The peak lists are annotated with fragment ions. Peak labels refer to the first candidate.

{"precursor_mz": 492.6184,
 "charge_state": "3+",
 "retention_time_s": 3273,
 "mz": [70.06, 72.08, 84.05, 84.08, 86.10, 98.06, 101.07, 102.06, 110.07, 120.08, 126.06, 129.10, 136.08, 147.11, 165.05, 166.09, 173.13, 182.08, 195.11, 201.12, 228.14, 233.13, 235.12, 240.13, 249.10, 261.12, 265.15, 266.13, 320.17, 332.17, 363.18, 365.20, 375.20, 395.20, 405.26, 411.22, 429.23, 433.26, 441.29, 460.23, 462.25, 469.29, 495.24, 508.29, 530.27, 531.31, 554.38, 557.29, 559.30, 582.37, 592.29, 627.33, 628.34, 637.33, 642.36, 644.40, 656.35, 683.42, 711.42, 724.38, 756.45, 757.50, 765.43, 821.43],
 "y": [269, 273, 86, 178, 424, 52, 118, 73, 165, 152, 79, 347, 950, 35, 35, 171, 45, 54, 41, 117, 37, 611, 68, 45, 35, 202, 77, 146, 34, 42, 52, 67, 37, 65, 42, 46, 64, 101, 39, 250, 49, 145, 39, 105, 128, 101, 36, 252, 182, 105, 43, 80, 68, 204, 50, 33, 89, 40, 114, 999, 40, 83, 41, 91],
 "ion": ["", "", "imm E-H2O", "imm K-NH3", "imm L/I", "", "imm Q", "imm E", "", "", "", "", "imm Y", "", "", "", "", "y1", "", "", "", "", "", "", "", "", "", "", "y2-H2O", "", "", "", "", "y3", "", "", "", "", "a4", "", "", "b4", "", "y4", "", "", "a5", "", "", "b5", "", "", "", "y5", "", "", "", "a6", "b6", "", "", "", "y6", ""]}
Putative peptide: RIQALEKELGRY (99%)
Calculated monoisotopic mass: 1474.8256 Da
Share of listed intensity explained: 32%
Backbone bonds with an ion: 7 of 11
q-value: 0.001
Protein: Kinesin-like protein KIF7 (KIF7, Q2M1P5)
Position in protein: 1189-1200
Taxon: Homo sapiens
Observed mass: 1474.833 Da
Likely co-fragmented peptide: YPPPHQVF (2+, m/z 492.75): y1 (166.09), b2 (261.12), y2 (265.15), y4 (530.27), b5 (592.29), y5 (627.33), y6 (724.38), y7 (821.43)

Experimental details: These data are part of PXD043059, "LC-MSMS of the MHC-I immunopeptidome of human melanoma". The sample was sourced from Homo sapiens. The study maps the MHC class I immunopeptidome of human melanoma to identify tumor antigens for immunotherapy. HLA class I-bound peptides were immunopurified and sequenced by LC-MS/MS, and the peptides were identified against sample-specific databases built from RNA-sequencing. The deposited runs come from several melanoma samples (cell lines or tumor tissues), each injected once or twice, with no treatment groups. Experimental condition: extract: MHC class I immunoprecipitated peptides. Proteolytic digestion was not part of the sample preparation. Which instrument? orbitrap.